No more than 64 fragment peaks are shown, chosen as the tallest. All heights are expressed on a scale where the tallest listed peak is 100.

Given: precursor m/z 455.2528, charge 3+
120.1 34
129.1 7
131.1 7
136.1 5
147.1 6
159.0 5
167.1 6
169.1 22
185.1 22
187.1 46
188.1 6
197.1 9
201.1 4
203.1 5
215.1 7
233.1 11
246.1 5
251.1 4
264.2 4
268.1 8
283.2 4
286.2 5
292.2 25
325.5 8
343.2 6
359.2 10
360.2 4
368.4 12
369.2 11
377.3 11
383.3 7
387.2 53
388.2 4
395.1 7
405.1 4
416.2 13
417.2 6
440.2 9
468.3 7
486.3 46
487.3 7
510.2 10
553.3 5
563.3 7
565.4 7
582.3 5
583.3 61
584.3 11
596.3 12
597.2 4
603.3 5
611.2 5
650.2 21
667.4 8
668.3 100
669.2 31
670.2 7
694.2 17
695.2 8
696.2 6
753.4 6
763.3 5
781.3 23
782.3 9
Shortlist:
* GTDR[+10.0083]LDLPVTTR[+10.0083] (99%)
Molecular formula: C44[13C]12H98N10[15N]8O20
Error: -0.3 ppm
Matched intensity: 57%
Bond coverage: 9 of 11
Protein: Rho guanine nucleotide exchange factor 2 (ARHGEF2, Q92974)
Taxon: Homo sapiens
Peak assignments:
ion	m/z
a2	131.1
b2	159.0
y1-H2O	167.1
y1	185.1
a3	246.1
y2-H2O	268.1
y2	286.2
y5^2	292.2
y3	387.2
y3 iso1	388.2
b4	440.2
y4-H2O	468.3
y4	486.3
y4 iso1	487.3
b5	553.3
y5-H2O	565.4
y5	583.3
y5 iso1	584.3
y10^2	603.3
b6-H2O	650.2
b6	668.3
b6 iso1	669.2
b7-H2O	763.3
b7	781.3
b7 iso1	782.3

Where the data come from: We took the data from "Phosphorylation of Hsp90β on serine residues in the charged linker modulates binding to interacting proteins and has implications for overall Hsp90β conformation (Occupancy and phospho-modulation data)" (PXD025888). The sample is from Homo sapiens. MS used: Orbitrap Fusion. The fragment scans are low resolution (about ±0.5 m/z).